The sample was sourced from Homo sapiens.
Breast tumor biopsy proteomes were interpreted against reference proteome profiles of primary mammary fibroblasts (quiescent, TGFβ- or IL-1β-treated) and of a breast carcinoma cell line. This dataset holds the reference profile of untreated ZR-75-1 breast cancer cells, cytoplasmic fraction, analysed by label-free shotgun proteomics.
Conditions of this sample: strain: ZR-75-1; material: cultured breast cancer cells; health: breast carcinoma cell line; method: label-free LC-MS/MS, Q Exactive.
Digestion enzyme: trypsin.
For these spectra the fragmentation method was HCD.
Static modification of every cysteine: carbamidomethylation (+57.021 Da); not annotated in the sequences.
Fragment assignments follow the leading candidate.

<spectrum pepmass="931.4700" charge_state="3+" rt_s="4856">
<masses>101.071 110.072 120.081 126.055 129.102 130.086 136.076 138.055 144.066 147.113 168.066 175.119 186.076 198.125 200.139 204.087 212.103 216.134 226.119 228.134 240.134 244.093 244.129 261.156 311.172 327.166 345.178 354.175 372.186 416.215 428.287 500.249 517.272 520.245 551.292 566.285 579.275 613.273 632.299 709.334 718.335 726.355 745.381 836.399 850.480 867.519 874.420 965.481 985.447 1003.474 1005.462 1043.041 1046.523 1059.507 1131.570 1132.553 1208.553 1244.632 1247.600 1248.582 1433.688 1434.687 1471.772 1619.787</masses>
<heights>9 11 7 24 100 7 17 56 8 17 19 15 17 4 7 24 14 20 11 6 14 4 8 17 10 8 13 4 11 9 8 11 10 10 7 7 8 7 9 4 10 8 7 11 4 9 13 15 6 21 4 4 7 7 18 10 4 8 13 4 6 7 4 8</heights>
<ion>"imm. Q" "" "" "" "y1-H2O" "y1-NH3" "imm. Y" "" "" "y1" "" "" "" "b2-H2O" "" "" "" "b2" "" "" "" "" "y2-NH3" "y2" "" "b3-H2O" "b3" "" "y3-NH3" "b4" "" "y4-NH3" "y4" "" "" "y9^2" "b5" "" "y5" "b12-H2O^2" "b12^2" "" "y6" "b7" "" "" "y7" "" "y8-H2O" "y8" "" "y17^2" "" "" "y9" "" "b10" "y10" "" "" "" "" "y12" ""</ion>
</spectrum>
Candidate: SKEAYEKDEQINLLKEELDQQNK (very strong, 99%)
Modified residues: none
Calculated mass: 2791.3876 Da
Bonds covered: 18 of 22
Measured neutral mass: 2791.388 Da